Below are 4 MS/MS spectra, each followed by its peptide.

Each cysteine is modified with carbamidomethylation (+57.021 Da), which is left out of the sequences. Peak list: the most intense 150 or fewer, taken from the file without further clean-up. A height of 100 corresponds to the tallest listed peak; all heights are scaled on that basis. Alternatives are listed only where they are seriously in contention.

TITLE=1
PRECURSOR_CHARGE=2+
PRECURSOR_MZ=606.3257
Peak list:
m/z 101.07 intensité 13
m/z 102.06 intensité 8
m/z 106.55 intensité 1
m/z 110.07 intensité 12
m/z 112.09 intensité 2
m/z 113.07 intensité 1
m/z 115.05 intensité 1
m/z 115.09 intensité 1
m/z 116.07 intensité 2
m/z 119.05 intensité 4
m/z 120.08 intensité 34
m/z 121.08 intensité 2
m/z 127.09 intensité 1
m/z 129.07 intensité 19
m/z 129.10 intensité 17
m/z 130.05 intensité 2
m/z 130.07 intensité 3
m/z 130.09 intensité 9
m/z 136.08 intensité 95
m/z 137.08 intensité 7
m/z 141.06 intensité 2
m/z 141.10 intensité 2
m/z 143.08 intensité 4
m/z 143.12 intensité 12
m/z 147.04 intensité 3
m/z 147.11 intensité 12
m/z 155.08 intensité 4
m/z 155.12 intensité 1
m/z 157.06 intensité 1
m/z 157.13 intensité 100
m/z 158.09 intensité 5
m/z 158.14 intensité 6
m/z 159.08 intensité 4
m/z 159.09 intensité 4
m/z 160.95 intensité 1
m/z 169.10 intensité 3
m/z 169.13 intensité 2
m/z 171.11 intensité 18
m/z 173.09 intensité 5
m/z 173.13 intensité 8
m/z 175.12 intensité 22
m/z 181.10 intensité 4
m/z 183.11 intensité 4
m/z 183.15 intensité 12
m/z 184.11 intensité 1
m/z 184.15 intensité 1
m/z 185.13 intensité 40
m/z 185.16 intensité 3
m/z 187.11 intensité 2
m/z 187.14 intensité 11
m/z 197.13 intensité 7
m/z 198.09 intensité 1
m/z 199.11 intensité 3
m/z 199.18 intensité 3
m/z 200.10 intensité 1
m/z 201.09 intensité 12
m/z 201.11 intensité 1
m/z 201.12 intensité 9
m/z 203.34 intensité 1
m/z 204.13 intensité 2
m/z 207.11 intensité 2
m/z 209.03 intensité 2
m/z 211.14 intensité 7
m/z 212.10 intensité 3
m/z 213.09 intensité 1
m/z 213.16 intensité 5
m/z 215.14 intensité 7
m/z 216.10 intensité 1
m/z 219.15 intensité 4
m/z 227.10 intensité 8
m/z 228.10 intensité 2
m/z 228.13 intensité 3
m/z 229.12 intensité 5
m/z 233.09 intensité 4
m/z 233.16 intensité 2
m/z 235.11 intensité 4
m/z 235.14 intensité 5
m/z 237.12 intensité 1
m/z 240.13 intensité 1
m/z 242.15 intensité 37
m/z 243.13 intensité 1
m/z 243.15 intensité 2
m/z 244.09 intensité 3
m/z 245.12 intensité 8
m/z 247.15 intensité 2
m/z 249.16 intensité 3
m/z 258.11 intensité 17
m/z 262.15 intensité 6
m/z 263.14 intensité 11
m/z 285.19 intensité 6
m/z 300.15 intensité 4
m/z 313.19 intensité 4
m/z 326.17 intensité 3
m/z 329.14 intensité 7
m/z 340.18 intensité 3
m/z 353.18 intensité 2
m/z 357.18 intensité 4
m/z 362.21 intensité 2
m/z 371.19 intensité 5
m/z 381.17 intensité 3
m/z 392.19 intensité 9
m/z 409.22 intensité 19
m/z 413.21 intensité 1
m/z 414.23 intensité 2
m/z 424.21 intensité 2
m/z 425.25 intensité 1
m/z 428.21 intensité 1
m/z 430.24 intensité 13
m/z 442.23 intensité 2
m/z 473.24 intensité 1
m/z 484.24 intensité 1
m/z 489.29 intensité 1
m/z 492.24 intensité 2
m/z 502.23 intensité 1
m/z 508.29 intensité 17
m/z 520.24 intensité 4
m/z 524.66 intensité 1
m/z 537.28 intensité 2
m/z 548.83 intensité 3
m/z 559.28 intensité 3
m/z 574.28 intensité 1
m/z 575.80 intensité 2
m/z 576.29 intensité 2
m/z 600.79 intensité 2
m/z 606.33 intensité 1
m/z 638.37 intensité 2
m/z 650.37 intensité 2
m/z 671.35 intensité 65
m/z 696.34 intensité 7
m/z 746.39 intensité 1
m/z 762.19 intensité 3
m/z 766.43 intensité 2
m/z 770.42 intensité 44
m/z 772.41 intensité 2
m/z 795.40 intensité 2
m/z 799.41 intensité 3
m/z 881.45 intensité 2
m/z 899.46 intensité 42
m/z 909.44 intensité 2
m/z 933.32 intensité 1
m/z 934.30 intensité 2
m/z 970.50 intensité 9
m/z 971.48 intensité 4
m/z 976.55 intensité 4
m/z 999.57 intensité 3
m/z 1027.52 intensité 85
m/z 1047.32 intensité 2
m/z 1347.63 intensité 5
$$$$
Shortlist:
* ALGAEVYVFSR, very strong
Modified residues: none | Formula: C56H86N14O16 | Precursor neutral mass: 1210.637 Da
Labelled peaks: 101.07 (internal-GA-CO); 102.06 (imm. E); 112.09 (imm. R-NH3); 120.08 (imm. F); 121.08 (imm. F iso1); 129.07 (internal-GA); 136.08 (imm. Y); 137.08 (imm. Y iso1); 143.12 (internal-LG-CO); 157.13 (a2); 158.09 (y1-NH3); 158.14 (a2 iso1); 171.11 (internal-LG); 173.09 (internal-AE-CO); 175.12 (y1); 185.13 (b2); 201.09 (internal-AE); 201.12 (internal-EV-CO); 207.11 (internal-FS-CO); 219.15 (internal-VF-CO); 229.12 (internal-EV); 235.11 (internal-FS); 235.14 (internal-VY-CO); 242.15 (b3); 243.15 (b3 iso1); 245.12 (y2-NH3); 247.15 (internal-VF); 258.11 (internal-GAE); 262.15 (y2); 263.14 (internal-VY); 285.19 (a4); 300.15 (internal-AEV); 313.19 (b4); 357.18 (internal-GAEV); 362.21 (internal-VYV); 371.19 (internal-LGAE); 409.22 (y3); 414.23 (a5); 442.23 (b5); 508.29 (y4); 606.33 (p²⁺); 671.35 (y5); 770.42 (y6); 881.45 (y7-H2O); 899.46 (y7); 970.50 (y8); 1027.52 (y9)

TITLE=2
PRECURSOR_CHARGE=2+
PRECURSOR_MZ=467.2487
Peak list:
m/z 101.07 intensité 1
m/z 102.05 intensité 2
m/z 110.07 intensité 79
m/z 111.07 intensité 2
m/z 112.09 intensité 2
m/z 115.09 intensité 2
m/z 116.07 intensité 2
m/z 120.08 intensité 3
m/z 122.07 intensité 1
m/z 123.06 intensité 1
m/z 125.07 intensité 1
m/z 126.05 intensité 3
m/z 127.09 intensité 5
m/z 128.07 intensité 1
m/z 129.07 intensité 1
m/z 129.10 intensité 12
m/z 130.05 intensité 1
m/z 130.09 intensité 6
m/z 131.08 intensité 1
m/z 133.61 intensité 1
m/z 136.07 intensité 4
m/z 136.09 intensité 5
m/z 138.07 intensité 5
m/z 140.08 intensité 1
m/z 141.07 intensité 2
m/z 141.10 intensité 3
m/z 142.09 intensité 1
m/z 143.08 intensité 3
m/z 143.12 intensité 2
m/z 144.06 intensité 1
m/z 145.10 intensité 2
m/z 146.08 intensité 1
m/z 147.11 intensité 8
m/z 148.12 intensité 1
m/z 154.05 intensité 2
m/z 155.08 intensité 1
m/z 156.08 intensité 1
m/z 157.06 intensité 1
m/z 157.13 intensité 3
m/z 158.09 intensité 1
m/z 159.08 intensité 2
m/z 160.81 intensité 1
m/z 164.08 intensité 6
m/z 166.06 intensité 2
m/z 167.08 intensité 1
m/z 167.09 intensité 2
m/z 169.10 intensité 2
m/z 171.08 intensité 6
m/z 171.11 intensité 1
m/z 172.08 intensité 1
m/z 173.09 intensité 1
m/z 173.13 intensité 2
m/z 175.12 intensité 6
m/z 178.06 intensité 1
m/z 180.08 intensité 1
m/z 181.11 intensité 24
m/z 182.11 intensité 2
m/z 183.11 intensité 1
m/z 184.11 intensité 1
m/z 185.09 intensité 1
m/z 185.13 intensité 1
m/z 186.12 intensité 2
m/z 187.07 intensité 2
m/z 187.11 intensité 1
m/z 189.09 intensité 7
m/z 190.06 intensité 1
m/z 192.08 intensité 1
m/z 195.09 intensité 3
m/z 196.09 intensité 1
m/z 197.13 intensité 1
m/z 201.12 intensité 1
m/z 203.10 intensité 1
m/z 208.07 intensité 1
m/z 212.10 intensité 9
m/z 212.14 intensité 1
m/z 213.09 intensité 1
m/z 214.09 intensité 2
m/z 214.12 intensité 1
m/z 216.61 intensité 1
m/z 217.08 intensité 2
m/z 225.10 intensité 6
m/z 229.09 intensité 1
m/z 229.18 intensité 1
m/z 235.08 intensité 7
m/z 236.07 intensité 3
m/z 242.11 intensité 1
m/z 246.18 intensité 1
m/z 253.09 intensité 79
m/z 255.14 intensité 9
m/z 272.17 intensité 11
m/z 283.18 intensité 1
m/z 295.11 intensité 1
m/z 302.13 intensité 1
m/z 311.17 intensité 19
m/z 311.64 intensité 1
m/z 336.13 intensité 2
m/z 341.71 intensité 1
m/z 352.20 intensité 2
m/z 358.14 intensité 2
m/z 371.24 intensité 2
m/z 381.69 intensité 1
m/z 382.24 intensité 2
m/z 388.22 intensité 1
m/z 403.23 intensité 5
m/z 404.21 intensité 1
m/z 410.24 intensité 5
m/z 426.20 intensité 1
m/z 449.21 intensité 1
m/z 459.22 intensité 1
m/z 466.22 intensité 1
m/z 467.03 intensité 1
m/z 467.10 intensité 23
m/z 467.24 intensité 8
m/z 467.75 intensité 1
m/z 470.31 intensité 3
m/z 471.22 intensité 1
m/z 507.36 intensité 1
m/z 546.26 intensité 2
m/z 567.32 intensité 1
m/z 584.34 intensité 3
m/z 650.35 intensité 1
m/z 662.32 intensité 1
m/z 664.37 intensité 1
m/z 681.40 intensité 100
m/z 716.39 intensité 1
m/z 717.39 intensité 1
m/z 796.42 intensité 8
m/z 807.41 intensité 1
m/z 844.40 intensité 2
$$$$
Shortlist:
* HDPNVVPR, very strong
Modified residues: none | Formula: C40H64N14O12 | Precursor neutral mass: 932.483 Da
Labelled peaks: 110.07 (imm. H); 111.07 (imm. H iso1); 112.09 (imm. R-NH3); 158.09 (y1-NH3); 175.12 (y1); 184.11 (internal-PN-CO); 185.09 (internal-DP-CO); 186.12 (internal-NV-CO); 197.13 (internal-VP); 212.10 (internal-PN); 213.09 (internal-DP); 214.12 (internal-NV); 225.10 (a2); 235.08 (b2-H2O); 253.09 (b2); 255.14 (y2-NH3); 272.17 (y2); 311.17 (internal-PNV); 371.24 (y3); 410.24 (internal-PNVV); 426.20 (internal-DPNV); 470.31 (y4); 567.32 (y5-NH3); 584.34 (y5); 662.32 (b6); 664.37 (y6-NH3); 681.40 (y6); 796.42 (y7)

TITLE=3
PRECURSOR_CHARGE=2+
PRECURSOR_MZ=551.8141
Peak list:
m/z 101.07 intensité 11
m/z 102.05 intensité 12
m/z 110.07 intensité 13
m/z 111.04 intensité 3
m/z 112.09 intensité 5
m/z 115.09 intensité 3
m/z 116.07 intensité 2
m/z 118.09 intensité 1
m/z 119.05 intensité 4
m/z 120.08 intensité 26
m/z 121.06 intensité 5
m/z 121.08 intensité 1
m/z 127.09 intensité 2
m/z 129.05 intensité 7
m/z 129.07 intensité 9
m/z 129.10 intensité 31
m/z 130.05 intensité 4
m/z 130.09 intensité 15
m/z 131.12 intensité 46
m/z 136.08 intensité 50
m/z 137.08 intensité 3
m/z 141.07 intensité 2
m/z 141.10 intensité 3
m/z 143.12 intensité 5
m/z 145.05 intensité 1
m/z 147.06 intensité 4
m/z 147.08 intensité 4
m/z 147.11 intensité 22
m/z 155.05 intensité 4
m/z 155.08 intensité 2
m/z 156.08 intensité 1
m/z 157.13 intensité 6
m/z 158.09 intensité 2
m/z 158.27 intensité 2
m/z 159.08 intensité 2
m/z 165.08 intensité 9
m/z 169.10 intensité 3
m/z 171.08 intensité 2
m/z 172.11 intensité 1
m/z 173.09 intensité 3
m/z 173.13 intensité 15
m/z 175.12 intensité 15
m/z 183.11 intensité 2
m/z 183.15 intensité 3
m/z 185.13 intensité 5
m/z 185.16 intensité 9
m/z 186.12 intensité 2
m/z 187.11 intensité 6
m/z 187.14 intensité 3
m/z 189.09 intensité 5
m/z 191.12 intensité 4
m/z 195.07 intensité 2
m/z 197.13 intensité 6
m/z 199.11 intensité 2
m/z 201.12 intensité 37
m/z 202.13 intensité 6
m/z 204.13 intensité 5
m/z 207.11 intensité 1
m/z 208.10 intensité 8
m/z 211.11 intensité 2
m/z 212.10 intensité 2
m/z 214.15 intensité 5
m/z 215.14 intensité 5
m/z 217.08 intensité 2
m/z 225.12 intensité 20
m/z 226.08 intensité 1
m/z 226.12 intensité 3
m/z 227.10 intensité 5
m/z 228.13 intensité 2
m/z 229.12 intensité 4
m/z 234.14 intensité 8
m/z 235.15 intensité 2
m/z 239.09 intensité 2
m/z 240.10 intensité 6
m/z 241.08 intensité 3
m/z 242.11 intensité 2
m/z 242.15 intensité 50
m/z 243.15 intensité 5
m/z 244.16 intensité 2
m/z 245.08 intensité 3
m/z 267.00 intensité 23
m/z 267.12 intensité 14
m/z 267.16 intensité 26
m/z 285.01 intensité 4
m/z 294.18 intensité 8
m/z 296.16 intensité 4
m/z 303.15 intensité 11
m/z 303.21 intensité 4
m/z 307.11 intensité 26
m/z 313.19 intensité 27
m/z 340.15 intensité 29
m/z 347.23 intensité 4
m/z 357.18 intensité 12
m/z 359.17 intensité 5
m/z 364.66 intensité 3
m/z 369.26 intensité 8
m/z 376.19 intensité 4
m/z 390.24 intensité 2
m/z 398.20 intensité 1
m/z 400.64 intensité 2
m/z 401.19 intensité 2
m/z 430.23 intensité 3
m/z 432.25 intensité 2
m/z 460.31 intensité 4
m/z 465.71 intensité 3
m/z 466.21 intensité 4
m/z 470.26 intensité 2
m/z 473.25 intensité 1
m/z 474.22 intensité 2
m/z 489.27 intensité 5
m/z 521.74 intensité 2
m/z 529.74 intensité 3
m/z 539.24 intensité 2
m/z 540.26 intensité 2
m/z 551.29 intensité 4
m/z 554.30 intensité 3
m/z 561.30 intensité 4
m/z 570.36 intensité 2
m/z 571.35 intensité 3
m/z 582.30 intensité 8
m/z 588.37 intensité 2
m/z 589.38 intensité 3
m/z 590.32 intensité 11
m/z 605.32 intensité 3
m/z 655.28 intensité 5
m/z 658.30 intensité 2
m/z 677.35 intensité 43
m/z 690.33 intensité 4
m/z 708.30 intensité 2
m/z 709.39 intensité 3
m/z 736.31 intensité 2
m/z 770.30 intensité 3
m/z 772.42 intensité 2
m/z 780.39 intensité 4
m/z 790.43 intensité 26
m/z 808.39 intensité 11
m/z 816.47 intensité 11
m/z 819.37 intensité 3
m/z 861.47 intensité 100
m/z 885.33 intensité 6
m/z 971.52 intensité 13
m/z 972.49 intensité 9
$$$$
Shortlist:
* LQALSTINSR, very strong
Modified residues: none | Formula: C46H83N15O16 | Precursor neutral mass: 1101.614 Da
Labelled peaks: 101.07 (imm. Q); 112.09 (imm. R-NH3); 158.09 (y1-NH3); 175.12 (y1); 214.15 (a2); 225.12 (b2-NH3); 242.15 (b2); 243.15 (b2 iso1); 296.16 (b3-NH3); 313.19 (b3); 359.17 (y3-NH3); 376.19 (y3); 489.27 (y4); 590.32 (y5); 677.35 (y6); 772.42 (y7-H2O); 790.43 (y7); 861.47 (y8); 971.52 (y9-H2O); 972.49 (y9-NH3)

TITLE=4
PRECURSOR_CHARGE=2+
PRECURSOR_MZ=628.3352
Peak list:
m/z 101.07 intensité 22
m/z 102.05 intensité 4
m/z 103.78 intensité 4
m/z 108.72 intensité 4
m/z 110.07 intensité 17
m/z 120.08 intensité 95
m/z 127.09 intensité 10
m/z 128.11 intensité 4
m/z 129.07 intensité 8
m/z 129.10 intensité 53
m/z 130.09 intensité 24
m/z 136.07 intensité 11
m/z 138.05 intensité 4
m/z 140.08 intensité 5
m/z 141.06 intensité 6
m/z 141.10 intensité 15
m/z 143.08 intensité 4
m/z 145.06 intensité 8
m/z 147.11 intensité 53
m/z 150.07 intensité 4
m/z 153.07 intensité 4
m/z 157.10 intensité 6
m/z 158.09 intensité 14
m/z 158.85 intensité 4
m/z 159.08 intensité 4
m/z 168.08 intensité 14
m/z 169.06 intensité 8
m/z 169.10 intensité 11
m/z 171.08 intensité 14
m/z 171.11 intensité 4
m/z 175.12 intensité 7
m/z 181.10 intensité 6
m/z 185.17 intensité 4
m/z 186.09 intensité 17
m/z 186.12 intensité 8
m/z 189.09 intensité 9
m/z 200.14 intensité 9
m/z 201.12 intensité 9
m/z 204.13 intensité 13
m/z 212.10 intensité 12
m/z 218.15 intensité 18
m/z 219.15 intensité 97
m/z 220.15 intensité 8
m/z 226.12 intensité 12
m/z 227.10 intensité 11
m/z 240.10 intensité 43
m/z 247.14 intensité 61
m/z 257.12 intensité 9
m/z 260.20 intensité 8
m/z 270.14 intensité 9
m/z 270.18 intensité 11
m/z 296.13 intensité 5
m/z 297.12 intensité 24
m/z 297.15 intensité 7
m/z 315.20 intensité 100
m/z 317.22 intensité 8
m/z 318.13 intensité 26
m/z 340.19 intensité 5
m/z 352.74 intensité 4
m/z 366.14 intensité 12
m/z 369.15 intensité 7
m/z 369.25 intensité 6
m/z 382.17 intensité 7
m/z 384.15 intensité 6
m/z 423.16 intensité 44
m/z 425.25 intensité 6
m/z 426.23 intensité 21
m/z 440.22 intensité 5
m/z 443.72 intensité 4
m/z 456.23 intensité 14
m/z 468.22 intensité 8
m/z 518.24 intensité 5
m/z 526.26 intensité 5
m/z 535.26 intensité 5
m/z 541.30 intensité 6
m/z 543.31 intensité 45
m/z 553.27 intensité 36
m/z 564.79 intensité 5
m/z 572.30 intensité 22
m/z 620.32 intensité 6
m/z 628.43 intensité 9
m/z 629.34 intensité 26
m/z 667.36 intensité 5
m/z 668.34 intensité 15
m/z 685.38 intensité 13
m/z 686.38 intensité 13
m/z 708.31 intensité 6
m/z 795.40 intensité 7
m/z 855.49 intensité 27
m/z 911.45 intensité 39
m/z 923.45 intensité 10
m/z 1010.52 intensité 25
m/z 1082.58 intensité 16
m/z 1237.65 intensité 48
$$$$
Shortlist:
* QGAGSGLLEQPAK, very strong
Modified residues: none | Formula: C53H90N16O19 | Precursor neutral mass: 1254.656 Da
Labelled peaks: 101.07 (a1); 102.05 (imm. E); 129.10 (y1-H2O); 130.09 (y1-NH3); 147.11 (y1); 158.09 (a2); 168.08 (b2-H2O); 169.06 (b2-NH3); 186.09 (b2); 200.14 (y2-H2O); 201.12 (y2-NH3); 218.15 (y2); 240.10 (b3-NH3); 257.12 (b3); 296.13 (b4-H2O); 297.12 (b4-NH3); 297.15 (internal-QPA); 315.20 (y3); 384.15 (b5-NH3); 425.25 (y4-H2O); 426.23 (y4-NH3); 553.27 (b7-H2O); 572.30 (y5); 685.38 (y6); 795.40 (b9-H2O); 855.49 (y8); 923.45 (b10-H2O)

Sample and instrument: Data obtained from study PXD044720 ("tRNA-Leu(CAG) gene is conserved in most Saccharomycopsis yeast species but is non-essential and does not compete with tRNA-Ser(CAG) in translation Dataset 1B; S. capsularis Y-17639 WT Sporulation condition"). organism=Saccharomycopsis capsularis. The study asks whether the conserved tRNA-Leu(CAG) gene in Saccharomycopsis yeasts contributes to translation of CUG codons as leucine, particularly in sporulation genes. This dataset holds proteomic peak lists from wild-type S. capsularis grown under sporulation conditions, used to detect the amino acid at CUG codon sites. Digestion was done with trypsin. The data come from Q Exactive. The peak lists were processed by MaxQuant, which moves fragments of known charge to their 1+ m/z.